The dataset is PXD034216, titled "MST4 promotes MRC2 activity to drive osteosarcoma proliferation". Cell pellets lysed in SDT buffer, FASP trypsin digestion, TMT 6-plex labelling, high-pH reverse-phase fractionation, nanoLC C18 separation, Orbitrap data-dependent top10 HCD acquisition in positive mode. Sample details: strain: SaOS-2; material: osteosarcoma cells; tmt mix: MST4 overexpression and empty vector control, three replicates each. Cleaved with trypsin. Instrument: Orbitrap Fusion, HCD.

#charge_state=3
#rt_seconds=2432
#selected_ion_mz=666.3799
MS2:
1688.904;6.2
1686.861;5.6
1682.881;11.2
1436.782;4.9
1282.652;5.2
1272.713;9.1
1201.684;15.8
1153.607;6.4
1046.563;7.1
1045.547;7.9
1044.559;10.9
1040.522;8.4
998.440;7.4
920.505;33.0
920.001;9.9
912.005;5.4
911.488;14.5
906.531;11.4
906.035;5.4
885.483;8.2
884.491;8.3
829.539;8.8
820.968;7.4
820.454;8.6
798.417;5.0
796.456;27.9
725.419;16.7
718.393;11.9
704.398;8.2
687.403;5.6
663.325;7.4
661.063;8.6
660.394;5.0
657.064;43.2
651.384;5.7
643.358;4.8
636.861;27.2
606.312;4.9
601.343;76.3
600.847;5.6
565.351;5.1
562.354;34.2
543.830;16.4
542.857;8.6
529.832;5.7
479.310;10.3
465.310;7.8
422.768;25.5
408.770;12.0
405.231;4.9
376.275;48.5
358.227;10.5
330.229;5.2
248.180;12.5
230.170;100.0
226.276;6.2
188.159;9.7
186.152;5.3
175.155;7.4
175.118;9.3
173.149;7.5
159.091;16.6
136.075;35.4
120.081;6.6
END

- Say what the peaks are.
  376.28: y1 +K[+229.1629], 562.35: y2 +W, 725.42: y3 +Y, 796.46: y4 +A, 911.49: y5 +D, 1040.52: y6 +E, 1153.61: y7 +L, 1282.65: y8 +E, 820.45: y9++ +K[+229.1629], 358.23: b1 +[+229.1629]-Q, 422.77: b3++ +K[+229.1629]E, 479.31: b4++ +L, 543.83: b5++ +E, 1201.68: b6 +D, 601.34: b6++, 1272.71: b7 +A, 636.86: b7++, 718.39: b8++ +Y, 330.23: a1, 136.08: Imm-Y, 159.09: Imm-W, 230.17: intact tag

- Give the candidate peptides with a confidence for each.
  [+229.1629]-QK[+229.1629]ELEDAYWK[+229.1629] - 0.99

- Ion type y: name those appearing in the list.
  y1, y2, y3, y4, y5, y6, y7, y8 and y9.

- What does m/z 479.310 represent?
  The ion b4++ accounts for m/z 479.310: the first 4 residues (QKEL), charge 2+.